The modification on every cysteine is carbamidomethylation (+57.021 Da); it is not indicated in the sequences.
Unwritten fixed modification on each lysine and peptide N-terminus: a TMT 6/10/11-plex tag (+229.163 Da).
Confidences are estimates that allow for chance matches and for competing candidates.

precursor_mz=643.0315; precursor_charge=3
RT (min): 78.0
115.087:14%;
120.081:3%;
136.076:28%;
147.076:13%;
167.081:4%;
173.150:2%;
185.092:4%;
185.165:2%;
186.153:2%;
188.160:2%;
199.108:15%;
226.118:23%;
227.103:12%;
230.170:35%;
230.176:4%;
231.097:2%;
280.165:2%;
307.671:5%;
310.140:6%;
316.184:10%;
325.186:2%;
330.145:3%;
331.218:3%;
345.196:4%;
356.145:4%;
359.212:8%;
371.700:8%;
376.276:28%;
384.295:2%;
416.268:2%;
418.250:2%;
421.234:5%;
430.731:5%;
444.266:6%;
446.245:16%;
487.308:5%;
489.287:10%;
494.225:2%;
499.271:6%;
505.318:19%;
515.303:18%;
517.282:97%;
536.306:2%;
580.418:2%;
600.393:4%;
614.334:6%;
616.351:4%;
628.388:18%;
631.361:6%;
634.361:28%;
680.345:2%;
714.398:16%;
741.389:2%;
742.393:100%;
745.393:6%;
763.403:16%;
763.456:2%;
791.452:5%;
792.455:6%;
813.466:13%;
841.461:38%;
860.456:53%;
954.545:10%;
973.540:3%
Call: ESAPQVLLPEEEK
Reliability: very strong, 99%
Calculated mass: 1926.0716 Da | Precursor error: +0.6 ppm | Share of listed intensity explained: 75% | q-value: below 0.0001 | Neutral mass: 1926.073 Da
Identified fragments: y(1) at 376.276; y(2) at 505.318; y(3) at 634.361; y(4) at 763.403; y(5) at 860.456; y(5)^2 at 430.731; y(6) at 973.540; b(1) at 359.212; b(2) at 446.245; b(3) at 517.282; b(4) at 614.334; b(5) at 742.393; b(6) at 841.461; b(7) at 954.545; y(2)-18 at 487.308; y(3)-18 at 616.351; y(4)-18 at 745.393; b(3)-18 at 499.271; a(1) at 331.218; a(2) at 418.250; a(3) at 489.287; a(5) at 714.398; a(6) at 813.466; PE-28 internal at 199.108; PQ internal at 226.118; PE internal at 227.103; PQV internal at 325.186; PEE internal at 356.145; whole tag at 230.170

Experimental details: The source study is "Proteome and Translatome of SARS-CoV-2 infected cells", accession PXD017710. Source species: Homo sapiens. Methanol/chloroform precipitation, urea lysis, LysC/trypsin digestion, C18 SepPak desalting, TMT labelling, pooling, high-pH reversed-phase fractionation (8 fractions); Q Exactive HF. Sample details: run type: fraction series; material: cells; fraction: 2. Proteolytic enzyme: trypsin. Precursors were fragmented using HCD; instrument: Q Exactive HF.